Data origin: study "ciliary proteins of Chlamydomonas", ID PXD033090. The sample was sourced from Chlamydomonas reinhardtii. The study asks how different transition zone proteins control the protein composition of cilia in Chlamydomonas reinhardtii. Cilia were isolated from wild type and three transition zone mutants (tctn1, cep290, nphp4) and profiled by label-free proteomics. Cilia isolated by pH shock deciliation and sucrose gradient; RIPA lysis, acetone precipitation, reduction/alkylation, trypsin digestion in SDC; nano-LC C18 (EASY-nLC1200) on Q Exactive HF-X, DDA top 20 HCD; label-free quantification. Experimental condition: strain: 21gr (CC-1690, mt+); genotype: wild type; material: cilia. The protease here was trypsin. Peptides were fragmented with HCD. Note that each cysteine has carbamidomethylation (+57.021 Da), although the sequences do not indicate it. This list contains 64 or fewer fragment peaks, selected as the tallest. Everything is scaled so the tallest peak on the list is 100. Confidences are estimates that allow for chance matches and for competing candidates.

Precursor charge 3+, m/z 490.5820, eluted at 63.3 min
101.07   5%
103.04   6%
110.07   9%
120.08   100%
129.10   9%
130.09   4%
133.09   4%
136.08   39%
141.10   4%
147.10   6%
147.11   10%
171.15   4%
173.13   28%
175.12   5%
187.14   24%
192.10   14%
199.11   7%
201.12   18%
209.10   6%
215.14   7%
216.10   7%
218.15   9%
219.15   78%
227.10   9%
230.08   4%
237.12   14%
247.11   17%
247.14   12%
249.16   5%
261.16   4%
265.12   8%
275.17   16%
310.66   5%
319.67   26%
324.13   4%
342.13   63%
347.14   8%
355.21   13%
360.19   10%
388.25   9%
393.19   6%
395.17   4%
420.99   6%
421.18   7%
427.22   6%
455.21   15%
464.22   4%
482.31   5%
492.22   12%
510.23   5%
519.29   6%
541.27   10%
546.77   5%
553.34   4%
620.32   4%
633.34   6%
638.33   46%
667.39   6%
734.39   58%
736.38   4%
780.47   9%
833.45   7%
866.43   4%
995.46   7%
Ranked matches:
#1 YTLPEDIPADHAK (near certain, 99%)
Chemical formula: C66H100N16O22
Calculated monoisotopic mass: 1468.7198 Da
Mass error: +3.0 ppm
Cleavages seen: 8 of 12
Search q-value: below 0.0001
Species: Chlamydomonas reinhardtii
Measured neutral mass: 1468.724 Da
Residues whose order the peaks leave open: Y1-T2, P4-E5, D6-I7, A9-D10
Fragment annotation: y1 = 147.11, y2 = 218.15, y3 = 355.21, y5 = 541.27, y6 = 638.33, y6++ = 319.67, y8 = 866.43, y10++ = 546.77, b2 = 265.12, y1-H2O = 129.10, y1-NH3 = 130.09, y2-NH3 = 201.12, y6-H2O = 620.32, y6-H2O++ = 310.66, y7-NH3 = 734.39, b2-H2O = 247.11, b3-H2O = 360.19, a2 = 237.12, int. PED = 342.13, int. ADHA = 395.17, int. PADH = 421.18, int. LPED = 455.21, int. PADHA = 492.22, Imm-H = 110.07, Imm-Y = 136.08